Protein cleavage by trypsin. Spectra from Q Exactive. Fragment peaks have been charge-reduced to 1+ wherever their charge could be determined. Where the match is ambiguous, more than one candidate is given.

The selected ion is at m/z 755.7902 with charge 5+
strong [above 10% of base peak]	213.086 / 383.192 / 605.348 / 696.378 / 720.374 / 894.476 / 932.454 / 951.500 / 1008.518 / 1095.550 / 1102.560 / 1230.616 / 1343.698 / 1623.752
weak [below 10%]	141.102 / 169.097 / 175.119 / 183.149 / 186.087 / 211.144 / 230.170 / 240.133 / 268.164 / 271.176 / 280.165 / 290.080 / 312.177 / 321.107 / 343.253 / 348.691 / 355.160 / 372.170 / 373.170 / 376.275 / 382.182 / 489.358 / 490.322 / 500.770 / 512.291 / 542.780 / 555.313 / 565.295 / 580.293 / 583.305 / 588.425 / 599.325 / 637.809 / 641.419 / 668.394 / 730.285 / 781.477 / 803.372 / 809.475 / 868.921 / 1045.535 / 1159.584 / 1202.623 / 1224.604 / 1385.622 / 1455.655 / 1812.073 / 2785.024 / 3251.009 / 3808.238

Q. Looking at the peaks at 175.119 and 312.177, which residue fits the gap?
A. Gap of 137.058 observed, consistent with residue mass 137.059 for histidine (H).

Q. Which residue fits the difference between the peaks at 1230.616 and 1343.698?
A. The gap equals 113.082 and corresponds to leucine or isoleucine (L/I), which has a residue mass of 113.084.

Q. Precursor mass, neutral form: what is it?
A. 3773.915 Da [(m/z − 1.00728) × 5].

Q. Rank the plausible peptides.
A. {"(tmt)-LFDDPDLGGAIPLGDSLLLPAAC(cam)ESGGPTPSLSHR": "high, 99%"}

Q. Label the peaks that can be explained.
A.
- 175.119: y1
- 312.177: y2
- 512.291: y4
- 599.325: y5
- 696.378: y6
- 348.691: y6^2+
- 894.476: y8
- 951.500: y9
- 1008.518: y10
- 1095.550: y11
- 1224.604: y12
- 1455.655: y14
- 1623.752: y16
- 868.921: y17^2+
- 343.253: b1
- 490.322: b2
- 605.348: b3
- 720.374: b4
- 932.454: b6
- 1045.535: b7
- 1102.560: b8
- 1159.584: b9
- 1230.616: b10
- 1343.698: b11
- 382.182: y3-NH3
- 803.372: y16-H2O^2+
- 1202.623: a10
- 141.102: int. PA-CO
- 169.097: int. PA
- 183.149: int. IP-CO
- 186.087: int. GGA
- 211.144: int. IP
- 213.086: int. DP
- 240.133: int. PAA
- 268.164: int. PLG
- 290.080: int. C(cam)E
- 373.170: int. LGDS
- 383.192: int. PDLG
- 583.305: int. PLGDSL
- 230.170: intact tag

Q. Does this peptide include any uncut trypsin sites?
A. None.

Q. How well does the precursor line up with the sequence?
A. The expected m/z is 755.7900, making the error +0.2 ppm.

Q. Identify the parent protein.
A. HCLS1-binding protein 3 (HS1BP3, Q53T59), residues 265 to 299.